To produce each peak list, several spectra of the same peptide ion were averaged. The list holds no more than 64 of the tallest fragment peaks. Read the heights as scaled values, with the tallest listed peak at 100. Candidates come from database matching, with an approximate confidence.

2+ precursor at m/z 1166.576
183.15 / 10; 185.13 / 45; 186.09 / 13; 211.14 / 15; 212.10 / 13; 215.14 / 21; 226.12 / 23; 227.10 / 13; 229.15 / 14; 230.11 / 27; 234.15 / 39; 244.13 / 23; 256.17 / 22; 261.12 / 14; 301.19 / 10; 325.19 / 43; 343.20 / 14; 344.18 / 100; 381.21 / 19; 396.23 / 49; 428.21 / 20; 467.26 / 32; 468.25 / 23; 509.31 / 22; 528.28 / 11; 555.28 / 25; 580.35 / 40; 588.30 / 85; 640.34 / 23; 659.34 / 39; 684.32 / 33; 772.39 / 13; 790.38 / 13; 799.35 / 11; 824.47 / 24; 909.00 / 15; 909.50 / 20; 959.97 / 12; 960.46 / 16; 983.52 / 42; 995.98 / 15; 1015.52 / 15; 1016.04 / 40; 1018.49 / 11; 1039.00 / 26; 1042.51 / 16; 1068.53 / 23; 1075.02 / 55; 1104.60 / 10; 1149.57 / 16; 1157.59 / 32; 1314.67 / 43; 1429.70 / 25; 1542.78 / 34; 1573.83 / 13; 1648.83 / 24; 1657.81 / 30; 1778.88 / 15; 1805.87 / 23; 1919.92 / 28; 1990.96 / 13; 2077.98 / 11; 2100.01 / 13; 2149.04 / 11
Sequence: AIASANFDLDFVRLDESSFSK, probability 99%
Mods: none
Chemical formula: C104H158N26O35
Monoisotopic mass: 2331.1383 Da
Explained intensity: 41%
Bond coverage: 16 of 20
Residues the ladder does not order: A1-I2, F11-V12, R13-L14, S20-K21
Ion assignments: b2 at 185.13, internal-AN at 186.09, internal-ASA-H2O at 212.10, internal-ASA at 230.11, y2 at 234.15, b3 at 256.17, b4-H2O at 325.19, b4 at 343.20, y3 at 381.21, b5-H2O at 396.23, y4 at 468.25, b6 at 528.28, y5 at 555.28, y6 at 684.32, b8 at 790.38, y7 at 799.35, y16++ at 959.97, y16++ isotope at 960.46, b10 at 1018.49, y18++ at 1039.00, y9 at 1068.53, y11 at 1314.67, y12 at 1429.70, y13 at 1542.78, b15 at 1648.83, y14 at 1657.81

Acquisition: Organism of origin: Escherichia coli. MS/MS fragmentation: HCD.